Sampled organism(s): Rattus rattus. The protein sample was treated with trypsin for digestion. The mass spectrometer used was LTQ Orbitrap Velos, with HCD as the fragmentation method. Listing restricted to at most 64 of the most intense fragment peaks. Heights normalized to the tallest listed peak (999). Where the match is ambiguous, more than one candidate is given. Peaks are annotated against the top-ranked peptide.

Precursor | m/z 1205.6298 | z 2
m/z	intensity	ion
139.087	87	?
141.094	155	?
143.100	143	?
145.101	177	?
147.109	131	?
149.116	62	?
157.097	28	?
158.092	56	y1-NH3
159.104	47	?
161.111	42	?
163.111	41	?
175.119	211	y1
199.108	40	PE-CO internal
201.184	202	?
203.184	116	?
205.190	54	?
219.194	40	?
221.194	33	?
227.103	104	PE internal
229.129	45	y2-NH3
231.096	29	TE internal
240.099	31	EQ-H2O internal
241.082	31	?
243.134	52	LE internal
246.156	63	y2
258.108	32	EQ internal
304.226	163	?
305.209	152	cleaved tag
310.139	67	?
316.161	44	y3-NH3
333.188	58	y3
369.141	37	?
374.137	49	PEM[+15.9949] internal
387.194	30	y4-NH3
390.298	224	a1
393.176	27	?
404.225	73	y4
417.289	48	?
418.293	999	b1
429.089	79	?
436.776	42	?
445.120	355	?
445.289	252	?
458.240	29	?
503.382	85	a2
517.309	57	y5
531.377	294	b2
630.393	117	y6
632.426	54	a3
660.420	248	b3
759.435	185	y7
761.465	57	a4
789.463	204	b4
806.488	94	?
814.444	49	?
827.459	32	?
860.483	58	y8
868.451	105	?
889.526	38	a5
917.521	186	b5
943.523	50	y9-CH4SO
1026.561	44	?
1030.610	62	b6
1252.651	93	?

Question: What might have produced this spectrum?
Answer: [+304.2054]-LLEEQLPEM[+15.9949]M[+15.9949]TELLASAR, near certain

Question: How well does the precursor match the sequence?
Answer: Expected m/z 1205.6292; deviation +0.5 ppm.